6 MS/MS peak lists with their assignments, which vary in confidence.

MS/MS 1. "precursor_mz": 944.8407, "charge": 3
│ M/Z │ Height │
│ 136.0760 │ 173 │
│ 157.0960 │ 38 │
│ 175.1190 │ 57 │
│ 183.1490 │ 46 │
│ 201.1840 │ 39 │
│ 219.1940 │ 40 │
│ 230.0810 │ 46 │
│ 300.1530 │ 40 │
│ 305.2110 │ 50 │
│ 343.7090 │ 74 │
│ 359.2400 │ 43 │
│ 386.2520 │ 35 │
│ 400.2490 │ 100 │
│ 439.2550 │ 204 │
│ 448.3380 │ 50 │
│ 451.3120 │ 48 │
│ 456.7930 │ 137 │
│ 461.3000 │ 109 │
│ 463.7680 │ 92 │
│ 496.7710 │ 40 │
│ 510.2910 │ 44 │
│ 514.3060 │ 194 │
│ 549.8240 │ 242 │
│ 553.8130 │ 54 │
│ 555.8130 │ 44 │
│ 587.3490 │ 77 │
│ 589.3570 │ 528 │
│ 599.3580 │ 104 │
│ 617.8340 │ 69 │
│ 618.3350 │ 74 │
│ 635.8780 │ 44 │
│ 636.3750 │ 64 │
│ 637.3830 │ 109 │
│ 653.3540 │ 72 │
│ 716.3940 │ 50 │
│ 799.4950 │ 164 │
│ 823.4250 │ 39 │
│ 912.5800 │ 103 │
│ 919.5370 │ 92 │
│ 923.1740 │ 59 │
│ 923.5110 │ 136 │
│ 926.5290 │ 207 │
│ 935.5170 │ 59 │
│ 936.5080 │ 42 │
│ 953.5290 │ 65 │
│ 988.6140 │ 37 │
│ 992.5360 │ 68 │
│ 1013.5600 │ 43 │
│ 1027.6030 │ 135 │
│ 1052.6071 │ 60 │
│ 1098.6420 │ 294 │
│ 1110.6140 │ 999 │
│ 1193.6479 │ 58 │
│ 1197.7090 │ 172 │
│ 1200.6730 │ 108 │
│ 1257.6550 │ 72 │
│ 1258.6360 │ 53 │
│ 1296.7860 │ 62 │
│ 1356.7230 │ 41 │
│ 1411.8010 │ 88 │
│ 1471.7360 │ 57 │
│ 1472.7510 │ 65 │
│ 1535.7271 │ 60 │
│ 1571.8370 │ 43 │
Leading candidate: [+304.2054]-GVQPLLDAVVDYM[+15.9949]PSPLEVEAIR as its M+1 isotope
Confidence: confident
Labelled peaks: immonium Y at 136.0760, y1 at 175.1190, internal LDA at 300.1530, intact tag at 305.2110, y3 at 359.2400, internal PLLD at 439.2550, b2 at 461.3000, y8 2+ at 463.7680, internal PLLDA at 510.2910, y10 2+ at 555.8130, y5 at 587.3490, b3 at 589.3570, y6 at 716.3940, b5 at 799.4950, b6 at 912.5800, parent-CH4SO 3+ at 923.1740, parent-CH4SO 3+ isotope at 923.5110, y8 at 926.5290, y9 at 1013.5600, b7 at 1027.6030, b8 at 1098.6420, y10 at 1110.6140, y11-CH4SO at 1193.6479, b9 at 1197.7090, y11 at 1257.6550, b10 at 1296.7860, b11 at 1411.8010, y13-CH4SO at 1471.7360, y13-CH4SO isotope at 1472.7510, y13 at 1535.7271

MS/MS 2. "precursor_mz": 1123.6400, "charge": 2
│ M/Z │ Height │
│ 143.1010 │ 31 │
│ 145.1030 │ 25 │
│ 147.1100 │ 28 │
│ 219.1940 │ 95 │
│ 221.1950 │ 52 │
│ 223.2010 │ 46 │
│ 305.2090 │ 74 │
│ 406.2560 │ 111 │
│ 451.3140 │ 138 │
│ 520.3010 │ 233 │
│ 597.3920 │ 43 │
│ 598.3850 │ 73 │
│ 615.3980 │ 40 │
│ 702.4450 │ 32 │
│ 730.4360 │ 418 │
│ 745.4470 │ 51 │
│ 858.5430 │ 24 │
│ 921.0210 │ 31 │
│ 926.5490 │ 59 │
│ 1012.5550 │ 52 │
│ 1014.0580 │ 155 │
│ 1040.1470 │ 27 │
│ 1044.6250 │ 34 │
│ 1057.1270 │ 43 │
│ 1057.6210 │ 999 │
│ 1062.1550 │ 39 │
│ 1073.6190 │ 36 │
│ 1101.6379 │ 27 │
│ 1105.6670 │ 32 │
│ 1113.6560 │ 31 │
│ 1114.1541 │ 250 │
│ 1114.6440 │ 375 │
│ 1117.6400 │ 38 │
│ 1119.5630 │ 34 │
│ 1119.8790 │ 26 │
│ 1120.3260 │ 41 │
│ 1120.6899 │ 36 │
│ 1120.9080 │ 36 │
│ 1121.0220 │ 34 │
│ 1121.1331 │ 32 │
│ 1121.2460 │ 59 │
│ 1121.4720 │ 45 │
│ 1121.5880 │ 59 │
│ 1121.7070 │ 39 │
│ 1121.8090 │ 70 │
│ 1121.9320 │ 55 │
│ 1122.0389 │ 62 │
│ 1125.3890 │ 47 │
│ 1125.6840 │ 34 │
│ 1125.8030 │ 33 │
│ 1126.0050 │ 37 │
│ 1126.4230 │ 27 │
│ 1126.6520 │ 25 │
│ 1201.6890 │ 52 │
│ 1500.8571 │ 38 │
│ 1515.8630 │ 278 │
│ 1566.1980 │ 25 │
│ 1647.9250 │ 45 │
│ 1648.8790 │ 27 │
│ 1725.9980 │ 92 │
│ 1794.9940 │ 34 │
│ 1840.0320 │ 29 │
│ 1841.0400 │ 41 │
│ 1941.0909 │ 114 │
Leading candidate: [+304.2054]-TNPIPVFQWLFFK[+304.2054] as its M+1 isotope
Confidence: confident
Labelled peaks: intact tag at 305.2090, b1 at 406.2560, y1 at 451.3140, b2 at 520.3010, y2 at 598.3850, a4 at 702.4450, b4 at 730.4360, y3 at 745.4470, y4 at 858.5430, b6 at 926.5490, y5 at 1044.6250, b7 at 1073.6190, parent-H2O 2+ at 1114.1541, parent-NH3 2+ at 1114.6440, b8 at 1201.6890, b10 at 1500.8571, y9 at 1515.8630, b11 at 1647.9250, y11 at 1725.9980, b12 at 1794.9940, y12 at 1840.0320, y12 isotope at 1841.0400

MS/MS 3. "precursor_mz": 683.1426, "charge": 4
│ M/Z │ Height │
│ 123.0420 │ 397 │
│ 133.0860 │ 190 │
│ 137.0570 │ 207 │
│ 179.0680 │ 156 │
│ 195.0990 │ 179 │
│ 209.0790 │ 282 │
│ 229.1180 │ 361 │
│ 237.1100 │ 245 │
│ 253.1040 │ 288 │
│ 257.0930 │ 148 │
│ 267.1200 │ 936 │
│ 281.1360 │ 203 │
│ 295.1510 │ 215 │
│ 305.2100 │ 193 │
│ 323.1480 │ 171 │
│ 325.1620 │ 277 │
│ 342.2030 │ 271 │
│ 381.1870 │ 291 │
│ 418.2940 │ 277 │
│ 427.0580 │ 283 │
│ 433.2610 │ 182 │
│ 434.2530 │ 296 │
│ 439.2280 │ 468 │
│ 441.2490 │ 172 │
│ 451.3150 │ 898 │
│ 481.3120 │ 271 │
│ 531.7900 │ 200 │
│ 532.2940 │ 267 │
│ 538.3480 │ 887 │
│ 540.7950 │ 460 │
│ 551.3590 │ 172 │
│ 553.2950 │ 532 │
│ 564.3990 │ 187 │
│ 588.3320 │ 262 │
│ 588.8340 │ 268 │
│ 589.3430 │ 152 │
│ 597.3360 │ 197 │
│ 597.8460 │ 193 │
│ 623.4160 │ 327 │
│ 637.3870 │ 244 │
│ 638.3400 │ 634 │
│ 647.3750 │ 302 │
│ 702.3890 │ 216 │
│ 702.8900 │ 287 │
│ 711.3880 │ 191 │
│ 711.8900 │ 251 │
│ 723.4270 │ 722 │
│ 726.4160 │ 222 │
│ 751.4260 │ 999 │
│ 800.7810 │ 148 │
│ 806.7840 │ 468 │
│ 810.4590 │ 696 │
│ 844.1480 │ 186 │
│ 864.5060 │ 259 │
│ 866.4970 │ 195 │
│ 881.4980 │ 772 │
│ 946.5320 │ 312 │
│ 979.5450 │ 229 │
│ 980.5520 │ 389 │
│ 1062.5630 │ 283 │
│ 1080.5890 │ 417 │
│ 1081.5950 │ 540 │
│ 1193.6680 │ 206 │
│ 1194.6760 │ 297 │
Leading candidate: [+304.2054]-EFGLLDTIVELLTVASGQSK[+304.2054] as its M+1 isotope
Confidence: confident
Labelled peaks: internal LD at 229.1180, intact tag at 305.2100, internal LLD at 342.2030, b1 at 434.2530, y6 2+ at 441.2490, y1 at 451.3150, y8-H2O 2+ at 532.2940, y2 at 538.3480, y9-H2O 2+ at 588.8340, y9-NH3 2+ at 589.3430, y9 2+ at 597.8460, b3 at 638.3400, y4 at 723.4270, b4 at 751.4260, y5 at 810.4590, b5 at 864.5060, y14-H2O 2+ at 866.4970, y6 at 881.4980, b6 at 979.5450, y7 at 980.5520, b7-H2O at 1062.5630, b7 at 1080.5890, y8 at 1081.5950, b8 at 1193.6680, y9 at 1194.6760

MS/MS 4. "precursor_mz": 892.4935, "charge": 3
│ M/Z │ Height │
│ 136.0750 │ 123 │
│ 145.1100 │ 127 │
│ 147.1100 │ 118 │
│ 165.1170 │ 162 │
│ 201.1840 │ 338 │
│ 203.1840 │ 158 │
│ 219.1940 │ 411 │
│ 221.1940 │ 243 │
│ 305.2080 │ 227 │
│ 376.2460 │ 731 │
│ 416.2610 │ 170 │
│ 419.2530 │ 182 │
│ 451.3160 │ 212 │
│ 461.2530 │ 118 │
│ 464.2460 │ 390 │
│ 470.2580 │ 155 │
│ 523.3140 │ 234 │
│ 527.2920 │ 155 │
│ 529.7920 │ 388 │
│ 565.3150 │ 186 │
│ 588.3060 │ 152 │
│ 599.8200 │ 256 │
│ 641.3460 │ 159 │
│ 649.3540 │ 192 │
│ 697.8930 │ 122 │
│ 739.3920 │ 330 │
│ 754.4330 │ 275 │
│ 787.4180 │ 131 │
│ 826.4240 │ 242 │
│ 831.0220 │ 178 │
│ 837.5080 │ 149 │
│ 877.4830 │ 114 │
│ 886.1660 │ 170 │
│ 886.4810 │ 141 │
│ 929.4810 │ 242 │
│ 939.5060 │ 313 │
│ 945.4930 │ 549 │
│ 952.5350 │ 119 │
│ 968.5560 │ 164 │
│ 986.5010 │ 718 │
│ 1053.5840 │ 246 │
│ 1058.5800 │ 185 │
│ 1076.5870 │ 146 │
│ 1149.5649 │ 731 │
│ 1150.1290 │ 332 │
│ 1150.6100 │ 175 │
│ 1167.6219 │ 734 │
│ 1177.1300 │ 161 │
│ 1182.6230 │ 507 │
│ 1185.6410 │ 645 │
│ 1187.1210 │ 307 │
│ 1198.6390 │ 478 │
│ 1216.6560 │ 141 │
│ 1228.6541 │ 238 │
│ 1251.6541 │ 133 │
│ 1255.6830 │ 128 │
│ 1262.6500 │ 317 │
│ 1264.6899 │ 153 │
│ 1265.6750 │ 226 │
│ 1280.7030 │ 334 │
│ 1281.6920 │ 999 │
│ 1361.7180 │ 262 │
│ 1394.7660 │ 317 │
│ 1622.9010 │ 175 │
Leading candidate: [+304.2054]-AFTDSILDLIVETDETRK[+304.2054] as its M+1 isotope
Confidence: confident
Labelled peaks: b1 at 376.2460, y4 2+ at 419.2530, y1 at 451.3160, b2 at 523.3140, y6 2+ at 527.2920, y8 2+ at 641.3460, y9 2+ at 697.8930, b4 at 739.3920, y10 2+ at 754.4330, b5 at 826.4240, y4 at 837.5080, parent-H2O 3+ at 886.1660, parent-NH3 3+ at 886.4810, b6 at 939.5060, y5 at 952.5350, y14 2+ at 968.5560, y6 at 1053.5840, y16 2+ at 1076.5870, y17 2+ at 1150.1290, b8 at 1167.6219, y7 at 1182.6230, b9 at 1280.7030, y8 at 1281.6920, y9 at 1394.7660, y11 at 1622.9010

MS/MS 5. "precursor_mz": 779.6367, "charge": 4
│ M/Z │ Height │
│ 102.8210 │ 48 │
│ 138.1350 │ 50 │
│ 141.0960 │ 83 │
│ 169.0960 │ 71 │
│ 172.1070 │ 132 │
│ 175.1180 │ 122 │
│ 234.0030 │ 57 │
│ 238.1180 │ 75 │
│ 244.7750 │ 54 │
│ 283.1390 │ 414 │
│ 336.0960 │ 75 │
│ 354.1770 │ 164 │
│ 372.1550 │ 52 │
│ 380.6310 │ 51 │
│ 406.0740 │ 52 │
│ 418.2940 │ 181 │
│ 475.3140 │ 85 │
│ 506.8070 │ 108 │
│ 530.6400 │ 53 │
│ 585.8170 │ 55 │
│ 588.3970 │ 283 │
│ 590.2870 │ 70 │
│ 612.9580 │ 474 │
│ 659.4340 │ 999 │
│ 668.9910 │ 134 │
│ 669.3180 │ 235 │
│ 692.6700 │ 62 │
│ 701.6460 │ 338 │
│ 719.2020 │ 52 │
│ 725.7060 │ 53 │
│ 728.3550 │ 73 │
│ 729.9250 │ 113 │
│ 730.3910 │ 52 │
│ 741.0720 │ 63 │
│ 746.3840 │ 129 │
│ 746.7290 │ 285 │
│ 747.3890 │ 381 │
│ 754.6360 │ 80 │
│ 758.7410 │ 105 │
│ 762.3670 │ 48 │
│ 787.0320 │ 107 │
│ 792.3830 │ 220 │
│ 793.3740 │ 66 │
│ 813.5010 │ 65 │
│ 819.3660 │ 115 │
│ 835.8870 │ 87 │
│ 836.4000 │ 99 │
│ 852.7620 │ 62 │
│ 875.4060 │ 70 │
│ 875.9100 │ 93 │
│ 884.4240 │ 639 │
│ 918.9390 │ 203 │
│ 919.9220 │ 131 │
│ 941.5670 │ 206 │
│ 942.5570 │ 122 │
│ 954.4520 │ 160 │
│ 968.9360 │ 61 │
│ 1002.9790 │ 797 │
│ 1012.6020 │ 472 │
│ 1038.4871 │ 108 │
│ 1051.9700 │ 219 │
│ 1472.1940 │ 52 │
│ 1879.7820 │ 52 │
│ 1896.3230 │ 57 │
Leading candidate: [+304.2054]-LGLAPGQAPAS[+79.9663]PSGASTSYAGMAPTSARR as its M+1 isotope
Confidence: confident
Labelled peaks: internal AP at 169.0960, y1 at 175.1180, internal PGQ at 283.1390, internal PAS[+79.9663] at 336.0960, internal APGQ at 354.1770, b1 at 418.2940, b2 at 475.3140, b3 at 588.3970, b4 at 659.4340, y21 3+ at 701.6460, y14 2+ at 728.3550, y16 2+ at 792.3830, b6 at 813.5010, y25 3+ at 819.3660, y17 2+ at 835.8870, y18-H2O 2+ at 875.4060, y18-NH3 2+ at 875.9100, y18 2+ at 884.4240, y19-H3PO4 2+ at 918.9390, b7 at 941.5670, y20-H3PO4 2+ at 954.4520, y21-H3PO4 2+ at 1002.9790, b8 at 1012.6020, y22-H3PO4 2+ at 1038.4871, y21 2+ at 1051.9700

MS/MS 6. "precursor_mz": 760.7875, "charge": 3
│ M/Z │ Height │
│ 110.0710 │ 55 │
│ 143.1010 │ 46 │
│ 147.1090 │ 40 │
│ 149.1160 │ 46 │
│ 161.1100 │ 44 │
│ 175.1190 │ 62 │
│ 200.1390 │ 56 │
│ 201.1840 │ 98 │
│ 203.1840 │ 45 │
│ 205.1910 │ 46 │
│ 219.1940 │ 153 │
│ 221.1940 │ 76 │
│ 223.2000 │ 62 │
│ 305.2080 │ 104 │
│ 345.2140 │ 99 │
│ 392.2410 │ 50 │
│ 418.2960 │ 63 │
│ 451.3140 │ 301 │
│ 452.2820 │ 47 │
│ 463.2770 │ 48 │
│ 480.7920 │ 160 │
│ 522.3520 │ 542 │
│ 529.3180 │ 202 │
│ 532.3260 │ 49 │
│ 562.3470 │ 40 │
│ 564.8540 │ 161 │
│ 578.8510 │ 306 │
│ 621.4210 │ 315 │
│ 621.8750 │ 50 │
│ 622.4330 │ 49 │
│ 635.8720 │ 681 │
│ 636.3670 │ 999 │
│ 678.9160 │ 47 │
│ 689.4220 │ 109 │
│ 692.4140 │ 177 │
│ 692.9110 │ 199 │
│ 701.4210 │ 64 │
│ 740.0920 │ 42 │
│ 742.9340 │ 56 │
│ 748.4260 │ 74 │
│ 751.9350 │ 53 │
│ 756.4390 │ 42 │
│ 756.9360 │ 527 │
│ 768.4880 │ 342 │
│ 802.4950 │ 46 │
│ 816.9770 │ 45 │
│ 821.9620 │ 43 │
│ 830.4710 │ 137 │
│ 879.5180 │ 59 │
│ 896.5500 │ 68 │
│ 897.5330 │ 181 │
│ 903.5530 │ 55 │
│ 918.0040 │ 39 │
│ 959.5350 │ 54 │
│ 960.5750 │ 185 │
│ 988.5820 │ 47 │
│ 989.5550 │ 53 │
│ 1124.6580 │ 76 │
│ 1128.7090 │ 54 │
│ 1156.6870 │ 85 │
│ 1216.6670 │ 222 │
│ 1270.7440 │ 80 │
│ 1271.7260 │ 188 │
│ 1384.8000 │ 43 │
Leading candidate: [+304.2054]-RLDITGPVN[+0.9840]IQFVAK[+304.2054]
Confidence: likely
Other possibilities: [+304.2054]-RLDITGPVNIQ[+0.9840]FVAK[+304.2054] - unlikely
Labelled peaks, taking the likeliest candidate: b3 2+ at 345.2140, y1 at 451.3140, b5 2+ at 452.2820, b6 2+ at 480.7920, y2 at 522.3520, b7 2+ at 529.3180, b8 2+ at 578.8510, y3 at 621.4210, b9 2+ at 636.3670, b3 at 689.4220, b10 2+ at 692.9110, b11-NH3 2+ at 748.4260, b11 2+ at 756.9360, y4 at 768.4880, b4 at 802.4950, b12-NH3 2+ at 821.9620, b12 2+ at 830.4710, y5-NH3 at 879.5180, y5 at 896.5500, b5 at 903.5530, b6 at 960.5750, y7 at 1124.6580, b8 at 1156.6870, b9 at 1271.7260, b10 at 1384.8000

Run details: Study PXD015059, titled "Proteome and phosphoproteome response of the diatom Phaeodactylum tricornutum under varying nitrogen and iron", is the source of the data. Sampled organism(s): Phaeodactylum tricornutum. Enzyme used for proteolysis: trypsin. Instrument for these spectra: LTQ Orbitrap Velos.